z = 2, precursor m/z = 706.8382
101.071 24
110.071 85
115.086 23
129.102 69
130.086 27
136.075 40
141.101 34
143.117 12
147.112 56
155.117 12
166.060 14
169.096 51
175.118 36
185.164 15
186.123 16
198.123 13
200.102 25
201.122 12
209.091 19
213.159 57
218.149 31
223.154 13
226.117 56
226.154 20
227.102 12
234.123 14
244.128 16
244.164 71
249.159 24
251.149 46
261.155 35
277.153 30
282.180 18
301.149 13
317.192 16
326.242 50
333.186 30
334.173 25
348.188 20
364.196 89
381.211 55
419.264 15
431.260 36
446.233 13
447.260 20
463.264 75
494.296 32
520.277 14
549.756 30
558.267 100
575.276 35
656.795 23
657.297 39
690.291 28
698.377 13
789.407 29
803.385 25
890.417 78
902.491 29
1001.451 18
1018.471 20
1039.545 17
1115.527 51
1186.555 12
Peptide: EPAPQSLDEEAAR
Match probability: 99%
Could also be: none found
Calculated monoisotopic mass: 1411.6579 Da; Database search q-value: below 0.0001; Protein: Retinol dehydrogenase 13 (RDH13, A0A671WMT6); Protein positions: 295-307; Protein's organism: Sparus aurata; Precursor neutral mass: 1411.662 Da
Fragment matches: 558.267 is y10++, 890.417 is y8, 1115.527 is y10, 175.118 is y1, 575.276 is y5, 549.756 is y10-NH3++, 803.385 is y7, 101.071 is imm. Q, 1018.471 is y9, 209.091 is b2-H2O, 1001.451 is y9-NH3, 317.192 is y3, 446.233 is y4, 1186.555 is y11, 227.102 is b2
Probable co-eluting peptide: AQTAHLVLEDGTR (2+), giving 200.102 is b2, 301.149 is b3, 333.186 is y3, 789.407 is y7, 902.491 is y8, 1039.545 is y9

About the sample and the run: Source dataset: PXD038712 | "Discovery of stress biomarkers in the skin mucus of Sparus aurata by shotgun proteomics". Species sampled: Sparus aurata. Enzyme used for proteolysis: trypsin. The experiment used Q Exactive as its mass spectrometer.